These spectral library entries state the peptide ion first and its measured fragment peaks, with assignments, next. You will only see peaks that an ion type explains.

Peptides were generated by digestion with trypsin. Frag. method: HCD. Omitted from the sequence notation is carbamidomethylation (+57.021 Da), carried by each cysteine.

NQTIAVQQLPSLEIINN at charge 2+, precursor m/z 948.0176
243.109 / 373 = b2
247.104 / 723 = y2
326.146 / 327 = b3-H2O
344.159 / 239 = b3
360.185 / 252 = y3
427.221 / 999 = PSLE internal
439.228 / 304 = b4-H2O
457.239 / 365 = b4
540.306 / 852 = PSLEI internal
627.350 / 266 = b6
883.469 / 400 = b8
996.548 / 533 = b9
ID confidence: 99%